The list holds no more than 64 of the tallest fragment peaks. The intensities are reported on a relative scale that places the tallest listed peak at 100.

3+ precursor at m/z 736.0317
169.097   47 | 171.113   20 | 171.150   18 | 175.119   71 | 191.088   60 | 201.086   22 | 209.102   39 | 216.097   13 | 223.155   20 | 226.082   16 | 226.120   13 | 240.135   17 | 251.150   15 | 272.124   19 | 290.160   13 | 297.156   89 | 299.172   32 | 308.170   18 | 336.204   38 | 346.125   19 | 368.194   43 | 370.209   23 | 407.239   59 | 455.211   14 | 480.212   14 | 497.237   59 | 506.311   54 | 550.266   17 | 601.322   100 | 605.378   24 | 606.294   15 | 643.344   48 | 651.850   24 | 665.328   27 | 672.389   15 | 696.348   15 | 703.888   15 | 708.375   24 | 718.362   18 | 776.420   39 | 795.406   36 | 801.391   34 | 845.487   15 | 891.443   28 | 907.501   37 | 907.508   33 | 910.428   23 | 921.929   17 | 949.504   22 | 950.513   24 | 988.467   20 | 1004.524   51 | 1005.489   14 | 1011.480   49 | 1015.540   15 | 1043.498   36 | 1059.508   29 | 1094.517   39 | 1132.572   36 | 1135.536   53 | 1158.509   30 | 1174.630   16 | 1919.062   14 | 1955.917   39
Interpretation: VVHAVVSQEVM[+15.9949]TDGHPEIDK 0.99
Modifications: oxidation on M11
Chemical formula: C94H152N26O33S
Cleavages seen: 10 of 19
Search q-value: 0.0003
Source protein: Flavin reductase like domain protein (SRIMR7_36405, A0ABY3ZCY3)
Position in protein: 150-169
Protein's organism: Streptomyces rimosus
Fragment annotation:
601.322 → y5
497.237 → y9-18^2
407.239 → b4
506.311 → b5
1011.480 → y9
1094.517 → y10-64
336.204 → b3
795.406 → y7
1158.509 → y10
950.513 → b9+i
605.378 → b6
910.428 → y8
949.504 → b9
308.170 → int. VHA
171.150 → a2
455.211 → int. PEID

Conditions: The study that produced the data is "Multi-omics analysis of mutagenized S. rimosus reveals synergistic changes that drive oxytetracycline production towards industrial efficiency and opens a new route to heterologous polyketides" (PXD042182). The sample was sourced from Streptomyces rimosus subsp. rimosus. Recorded for this sample: material: cells. Protein digestion was performed with trypsin. The peptides were measured on Q Exactive HF. Where isotope peaks gave a fragment's charge, it was converted to its singly charged m/z.